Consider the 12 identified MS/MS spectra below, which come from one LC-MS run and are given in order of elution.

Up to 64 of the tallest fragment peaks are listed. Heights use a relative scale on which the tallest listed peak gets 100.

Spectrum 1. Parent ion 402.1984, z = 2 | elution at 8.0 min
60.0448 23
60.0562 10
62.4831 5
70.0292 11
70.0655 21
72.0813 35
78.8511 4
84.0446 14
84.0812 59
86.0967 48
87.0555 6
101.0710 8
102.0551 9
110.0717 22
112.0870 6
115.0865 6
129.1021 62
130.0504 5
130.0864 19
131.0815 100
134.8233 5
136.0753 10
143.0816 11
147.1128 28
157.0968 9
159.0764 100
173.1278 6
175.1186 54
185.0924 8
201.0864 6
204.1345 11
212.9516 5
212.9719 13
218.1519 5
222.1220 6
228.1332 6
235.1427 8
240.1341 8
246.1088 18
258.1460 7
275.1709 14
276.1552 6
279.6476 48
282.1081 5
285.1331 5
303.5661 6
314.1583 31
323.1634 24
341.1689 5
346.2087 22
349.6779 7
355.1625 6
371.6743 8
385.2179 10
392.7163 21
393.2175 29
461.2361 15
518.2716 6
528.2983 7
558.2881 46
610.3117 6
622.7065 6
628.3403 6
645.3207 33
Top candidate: SASPDAAGK
Probability: 99%
Other candidates: n/a
Species: Bos taurus
Assignments: 159.0764 = b2 | 131.0815 = a2 | 129.1021 = y1-H2O | 84.0812 = immonium K-NH3 | 279.6476 = y6++ | 558.2881 = y6 | 645.3207 = y7 | 314.1583 = y7-H2O++ | 147.1128 = y1 | 323.1634 = y7++ | 60.0448 = a1 | 346.2087 = y4 | 70.0655 = immonium P | 130.0864 = y1-NH3 | 246.1088 = b3 | 461.2361 = y5 | 275.1709 = y3 | 204.1345 = y2 | 143.0816 = int AA | 157.0968 = int SP-CO | 185.0924 = int SP | 258.1460 = y3-NH3 | 349.6779 = y8-H2O++ | 115.0865 = int AA-CO | 355.1625 = int PDAA

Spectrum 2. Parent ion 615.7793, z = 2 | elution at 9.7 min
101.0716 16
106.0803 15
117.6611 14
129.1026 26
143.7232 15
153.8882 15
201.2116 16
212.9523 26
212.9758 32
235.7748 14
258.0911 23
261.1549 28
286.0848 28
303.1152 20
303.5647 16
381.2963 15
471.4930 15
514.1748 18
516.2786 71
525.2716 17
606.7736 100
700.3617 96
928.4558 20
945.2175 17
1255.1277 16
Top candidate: QC(pam)NNPSPSAGGK
Probability: 90%
Other candidates: n/a
Species: Bos taurus
Assignments: 606.7736 = parent-H2O++ | 700.3617 = y8 | 516.2786 = y6 | 286.0848 = b2-NH3 | 261.1549 = y3 | 129.1026 = y1-H2O | 928.4558 = y10 | 303.1152 = b2 | 514.1748 = b4-NH3 | 101.0716 = a1

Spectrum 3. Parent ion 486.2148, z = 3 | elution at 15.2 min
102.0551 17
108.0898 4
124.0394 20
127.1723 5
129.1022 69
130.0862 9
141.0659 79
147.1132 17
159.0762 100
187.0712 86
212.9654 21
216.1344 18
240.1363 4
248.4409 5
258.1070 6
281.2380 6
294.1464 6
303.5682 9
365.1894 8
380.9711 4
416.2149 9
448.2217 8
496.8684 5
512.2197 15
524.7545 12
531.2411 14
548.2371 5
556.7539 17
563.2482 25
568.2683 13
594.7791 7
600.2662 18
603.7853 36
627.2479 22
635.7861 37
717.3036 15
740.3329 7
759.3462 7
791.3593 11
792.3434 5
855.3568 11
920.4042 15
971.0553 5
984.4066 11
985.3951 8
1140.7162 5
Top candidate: GEASKEDIDM(ox)AM(ox)K
Probability: 99%
Other candidates: n/a
Species: Bos taurus
Assignments: 159.0762 = a2 | 187.0712 = b2 | 129.1022 = y1-H2O | 635.7861 = y11++ | 603.7853 = y11-CH4SO++ | 563.2482 = y5-CH4SO | 627.2479 = y5 | 600.2662 = y10++ | 216.1344 = int SK | 556.7539 = y9++ | 147.1132 = y1 | 102.0551 = immonium E | 717.3036 = b7 | 512.2197 = y4 | 920.4042 = y8-CH4SO | 568.2683 = y10-CH4SO++ | 524.7545 = y9-CH4SO++ | 984.4066 = y8 | 855.3568 = y7 | 791.3593 = y7-CH4SO | 130.0862 = y1-NH3 | 416.2149 = int EASK | 448.2217 = y4-CH4SO | 365.1894 = y3 | 740.3329 = y6 | 258.1070 = b3 | 294.1464 = y2 | 548.2371 = y9-NH3++

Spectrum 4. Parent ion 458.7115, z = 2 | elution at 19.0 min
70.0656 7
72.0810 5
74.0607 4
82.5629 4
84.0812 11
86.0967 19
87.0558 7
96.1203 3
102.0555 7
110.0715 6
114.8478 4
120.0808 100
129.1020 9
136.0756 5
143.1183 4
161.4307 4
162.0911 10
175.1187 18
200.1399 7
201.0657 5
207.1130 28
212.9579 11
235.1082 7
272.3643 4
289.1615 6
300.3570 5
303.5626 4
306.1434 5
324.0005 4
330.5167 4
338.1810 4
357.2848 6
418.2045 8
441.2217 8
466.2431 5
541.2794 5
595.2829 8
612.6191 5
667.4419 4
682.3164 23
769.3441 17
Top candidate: FSSQEYR
Probability: 98%
Other candidates: n/a
Species: Bos taurus
Assignments: 120.0808 = immonium F | 207.1130 = a2 | 682.3164 = y5 | 175.1187 = y1 | 769.3441 = y6 | 595.2829 = y4 | 235.1082 = b2 | 102.0555 = immonium E | 136.0756 = immonium Y | 338.1810 = y2

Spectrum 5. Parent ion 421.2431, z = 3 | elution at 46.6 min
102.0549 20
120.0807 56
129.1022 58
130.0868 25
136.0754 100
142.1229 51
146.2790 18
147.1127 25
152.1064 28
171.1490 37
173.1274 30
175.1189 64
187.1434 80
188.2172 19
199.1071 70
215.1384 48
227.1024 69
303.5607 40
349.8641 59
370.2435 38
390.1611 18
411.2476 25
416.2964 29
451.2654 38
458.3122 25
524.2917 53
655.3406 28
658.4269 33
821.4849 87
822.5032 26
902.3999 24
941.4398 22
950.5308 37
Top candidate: LTPEYLELKR
Probability: 99%
Other candidates: n/a
Species: Bos taurus
Assignments: 136.0754 = immonium Y | 821.4849 = y6 | 187.1434 = a2 | 199.1071 = int TP | 227.1024 = int PE | 175.1189 = y1 | 349.8641 = y8+++ | 524.2917 = y8++ | 215.1384 = b2 | 950.5308 = y7 | 658.4269 = y5 | 416.2964 = y3 | 411.2476 = y6++ | 102.0549 = immonium E

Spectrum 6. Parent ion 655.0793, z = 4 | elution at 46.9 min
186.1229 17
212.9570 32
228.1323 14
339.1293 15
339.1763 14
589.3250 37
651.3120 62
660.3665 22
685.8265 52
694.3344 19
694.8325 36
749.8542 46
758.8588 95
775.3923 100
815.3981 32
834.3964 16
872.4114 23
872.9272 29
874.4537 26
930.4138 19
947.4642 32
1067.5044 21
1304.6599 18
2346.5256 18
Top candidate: RPDVVENHPDAASQLNVDASGNLAK
Probability: 90%
Other candidates: n/a
Species: Bos taurus
Assignments: 775.3923 = y8 | 758.8588 = b14++ | 651.3120 = b12++ | 685.8265 = b13-H2O++ | 749.8542 = b14-H2O++ | 589.3250 = y6 | 694.8325 = b13++ | 947.4642 = b8 | 815.3981 = b15++ | 874.4537 = y9 | 872.4114 = b16++ | 660.3665 = y7 | 228.1323 = int LN

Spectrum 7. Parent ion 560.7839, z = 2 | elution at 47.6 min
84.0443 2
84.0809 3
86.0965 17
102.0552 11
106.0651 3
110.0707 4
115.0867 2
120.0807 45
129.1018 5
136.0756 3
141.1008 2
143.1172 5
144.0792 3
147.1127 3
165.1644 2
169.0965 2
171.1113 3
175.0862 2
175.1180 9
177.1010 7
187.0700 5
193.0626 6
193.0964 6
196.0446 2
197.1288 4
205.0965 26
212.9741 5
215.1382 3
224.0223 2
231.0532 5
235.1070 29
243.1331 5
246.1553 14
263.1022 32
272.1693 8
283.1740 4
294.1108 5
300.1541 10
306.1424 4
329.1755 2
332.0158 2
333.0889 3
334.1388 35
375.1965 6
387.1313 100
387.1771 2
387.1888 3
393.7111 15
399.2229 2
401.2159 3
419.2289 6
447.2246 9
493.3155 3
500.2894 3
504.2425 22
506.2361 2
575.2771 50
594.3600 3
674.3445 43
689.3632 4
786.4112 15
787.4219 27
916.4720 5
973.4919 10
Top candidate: FGELVAEEAR
Probability: 99%
Other candidates: n/a
Species: Bos taurus
Assignments: 575.2771 = y5 | 120.0807 = immonium F | 674.3445 = y6 | 334.1388 = b3 | 787.4219 = y7 | 205.0965 = b2 | 504.2425 = y4 | 86.0965 = immonium L/I | 246.1553 = y2 | 102.0552 = immonium E | 973.4919 = y9 | 300.1541 = int GEL | 175.1180 = y1 | 447.2246 = b4 | 177.1010 = a2 | 375.1965 = y3 | 419.2289 = a4 | 143.1172 = int VA-CO | 187.0700 = int GE | 243.1331 = int EL | 916.4720 = y8 | 306.1424 = a3 | 215.1382 = int EL-CO | 171.1113 = int VA | 399.2229 = int GELV | 84.0443 = immonium E-H2O

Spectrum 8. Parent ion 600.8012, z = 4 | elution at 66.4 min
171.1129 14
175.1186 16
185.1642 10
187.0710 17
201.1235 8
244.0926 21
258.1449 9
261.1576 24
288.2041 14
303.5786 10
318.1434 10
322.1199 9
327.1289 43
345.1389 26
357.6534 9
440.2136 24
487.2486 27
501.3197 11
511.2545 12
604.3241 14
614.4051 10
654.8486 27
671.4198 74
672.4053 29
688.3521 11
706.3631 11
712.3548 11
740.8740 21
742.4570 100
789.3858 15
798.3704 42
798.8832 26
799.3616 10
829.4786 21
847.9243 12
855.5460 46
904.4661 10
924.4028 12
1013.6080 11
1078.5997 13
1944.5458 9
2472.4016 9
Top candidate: GITC(pam)FLVDGDTEGLHVGKPENK
Probability: 90%
Other candidates: n/a
Species: Bos taurus
Assignments: 654.8486 = y12++ | 487.2486 = y4 | 261.1576 = y2 | 740.8740 = y14++ | 789.3858 = y15-H2O++ | 604.3241 = y11++ | 171.1129 = b2 | 1078.5997 = y10 | 847.9243 = y16++ | 706.3631 = b6 | 688.3521 = b6-H2O | 712.3548 = y13++ | 904.4661 = y17++

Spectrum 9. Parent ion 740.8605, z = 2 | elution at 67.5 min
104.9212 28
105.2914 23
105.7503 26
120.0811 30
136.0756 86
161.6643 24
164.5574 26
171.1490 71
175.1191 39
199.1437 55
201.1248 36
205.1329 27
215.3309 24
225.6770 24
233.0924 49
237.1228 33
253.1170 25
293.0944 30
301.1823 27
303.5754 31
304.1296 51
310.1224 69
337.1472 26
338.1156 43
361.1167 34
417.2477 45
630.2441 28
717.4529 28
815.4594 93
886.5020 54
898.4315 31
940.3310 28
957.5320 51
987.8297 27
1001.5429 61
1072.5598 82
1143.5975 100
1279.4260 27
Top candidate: YC(pam)ADAAGLLDLER
Probability: 99%
Other candidates: n/a
Assignments: 1143.5975 = y11 | 815.4594 = y7 | 136.0756 = immonium Y | 1072.5598 = y10 | 310.1224 = a2 | 886.5020 = y8 | 957.5320 = y9 | 417.2477 = y3 | 338.1156 = b2 | 175.1191 = y1 | 361.1167 = int C(pam)AD

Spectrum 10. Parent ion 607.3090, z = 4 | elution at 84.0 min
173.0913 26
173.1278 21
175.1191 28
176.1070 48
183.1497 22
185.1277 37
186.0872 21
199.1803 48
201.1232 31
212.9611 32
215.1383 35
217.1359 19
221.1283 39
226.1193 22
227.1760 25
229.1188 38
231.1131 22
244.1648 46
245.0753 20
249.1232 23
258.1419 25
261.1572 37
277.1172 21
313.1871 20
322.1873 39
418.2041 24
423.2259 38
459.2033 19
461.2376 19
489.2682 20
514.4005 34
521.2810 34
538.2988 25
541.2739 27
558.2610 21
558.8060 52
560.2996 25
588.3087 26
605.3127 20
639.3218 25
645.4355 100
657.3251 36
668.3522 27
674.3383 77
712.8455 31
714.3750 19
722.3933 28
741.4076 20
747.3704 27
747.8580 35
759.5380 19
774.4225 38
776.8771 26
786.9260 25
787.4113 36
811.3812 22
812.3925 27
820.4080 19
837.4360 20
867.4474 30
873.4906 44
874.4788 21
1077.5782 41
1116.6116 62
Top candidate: ALHFEGVEIHSGFQSLNADINK
Probability: 90%
Other candidates: n/a
Species: Bos taurus
Assignments: 674.3383 = y6 | 322.1873 = b3 | 261.1572 = y2 | 185.1277 = b2 | 657.3251 = y6-NH3 | 712.8455 = b13++ | 776.8771 = b14++ | 560.2996 = y5 | 639.3218 = b12++ | 811.3812 = b15-H2O++ | 874.4788 = y8 | 489.2682 = y4 | 820.4080 = b15++
Looks chimeric with: FTEDLVGSVVHVLSYR, charge 3, m/z 607.66; its peaks: 175.1191 = y1 | 249.1232 = b2 | 538.2988 = y4 | 774.4225 = y6 | 873.4906 = y7 | 1116.6116 = y10

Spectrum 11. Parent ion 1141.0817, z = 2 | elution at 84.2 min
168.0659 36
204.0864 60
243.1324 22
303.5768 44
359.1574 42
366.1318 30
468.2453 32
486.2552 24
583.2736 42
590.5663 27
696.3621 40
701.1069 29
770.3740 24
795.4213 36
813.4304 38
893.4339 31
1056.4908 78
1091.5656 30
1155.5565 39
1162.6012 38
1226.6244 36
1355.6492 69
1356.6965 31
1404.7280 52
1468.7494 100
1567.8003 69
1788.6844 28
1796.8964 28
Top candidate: ELSGVDLVIEAVYEDM(ox)NLKK
Probability: 90%
Other candidates: n/a
Species: Bos taurus
Assignments: 1468.7494 = y12 | 1056.4908 = y8 | 1355.6492 = y11 | 1567.8003 = y13 | 1404.7280 = y12-CH4SO | 359.1574 = int SGVD | 583.2736 = b6-H2O | 696.3621 = b7-H2O | 1155.5565 = y9 | 1162.6012 = y10-CH4SO | 813.4304 = b8 | 795.4213 = b8-H2O | 468.2453 = b5-H2O | 893.4339 = y7 | 1091.5656 = y9-CH4SO | 486.2552 = b5 | 243.1324 = b2

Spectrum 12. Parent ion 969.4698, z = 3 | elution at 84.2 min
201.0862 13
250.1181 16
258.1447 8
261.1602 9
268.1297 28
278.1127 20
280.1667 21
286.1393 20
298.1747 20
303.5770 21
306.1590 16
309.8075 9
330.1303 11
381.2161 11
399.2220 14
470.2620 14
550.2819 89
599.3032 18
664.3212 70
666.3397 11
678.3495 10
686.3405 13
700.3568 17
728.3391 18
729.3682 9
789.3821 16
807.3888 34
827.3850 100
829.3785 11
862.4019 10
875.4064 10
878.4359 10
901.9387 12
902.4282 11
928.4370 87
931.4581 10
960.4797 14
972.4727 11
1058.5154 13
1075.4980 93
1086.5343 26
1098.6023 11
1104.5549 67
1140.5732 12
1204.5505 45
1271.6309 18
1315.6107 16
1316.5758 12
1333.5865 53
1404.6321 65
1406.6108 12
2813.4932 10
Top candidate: EKYSIGEPTVPSTIAEEFTYNPFMR
Probability: 99%
Other candidates: n/a
Species: Bos taurus
Assignments: 827.3850 = y6 | 1075.4980 = y8 | 550.2819 = y4 | 928.4370 = y7 | 664.3212 = y5 | 1104.5549 = b10 | 1404.6321 = y11 | 1333.5865 = y10 | 1204.5505 = y9 | 807.3888 = b7 | 268.1297 = int PST-H2O | 1086.5343 = b10-H2O | 280.1667 = int PTV-H2O | 278.1127 = int YN | 286.1393 = int PST | 298.1747 = int PTV | 1271.6309 = b12-NH3 | 599.3032 = int PSTIAE | 789.3821 = b7-H2O | 306.1590 = y2 | 250.1181 = int YN-CO | 399.2220 = int PSTI | 470.2620 = int PSTIA | 201.0862 = int AE | 686.3405 = b13-H2O++ | 901.9387 = y15++ | 1316.5758 = y10-NH3 | 330.1303 = int AEE | 678.3495 = b6 | 258.1447 = b2

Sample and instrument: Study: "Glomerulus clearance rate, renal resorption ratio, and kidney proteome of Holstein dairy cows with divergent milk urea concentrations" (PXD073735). The biological material was derived from Bos taurus. Sample conditions: strain: German Holstein; material: kidney cortex and medulla; medium: total mixed ration, 15% crude protein. Cleaved with trypsin. Data acquired on Q Exactive HF.